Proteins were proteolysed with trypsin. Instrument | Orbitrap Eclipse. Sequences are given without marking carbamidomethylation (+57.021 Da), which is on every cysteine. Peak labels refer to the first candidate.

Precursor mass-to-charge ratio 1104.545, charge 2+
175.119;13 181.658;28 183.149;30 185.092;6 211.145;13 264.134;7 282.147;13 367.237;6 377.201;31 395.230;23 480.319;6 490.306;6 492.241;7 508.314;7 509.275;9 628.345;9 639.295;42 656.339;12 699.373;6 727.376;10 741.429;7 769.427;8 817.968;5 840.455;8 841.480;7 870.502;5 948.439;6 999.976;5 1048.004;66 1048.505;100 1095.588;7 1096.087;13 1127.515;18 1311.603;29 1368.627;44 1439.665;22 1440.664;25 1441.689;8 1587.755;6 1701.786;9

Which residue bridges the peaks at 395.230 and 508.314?
Gap of 113.084 observed, consistent with residue mass 113.084 for leucine or isoleucine (L/I).

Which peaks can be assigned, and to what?
175.119: y1
377.201: y3
639.295: y5
1127.515: y9
1311.603: y11
1368.627: y12
1439.665: y13
1048.004: y19^2+
211.145: b2
395.230: b4
508.314: b5
769.427: b7
840.455: b8
490.306: b5-18
183.149: a2
367.237: a4
480.319: a5
741.429: a7
185.092: int. PS
264.134: int. PPS-18
282.147: int. PPS
509.275: int. PPSIN
656.339: int. PPSINF
1048.505: y19^2+ iso1
1440.664: y13 iso1

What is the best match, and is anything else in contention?
LPPSINFAGPSPYIDFDAMR [high, 99%]

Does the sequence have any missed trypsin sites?
Missed sites: 0.

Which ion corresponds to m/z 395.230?
You are looking at b4 at m/z 395.230, which corresponds to the first 4 residues (LPPS), charge 1+.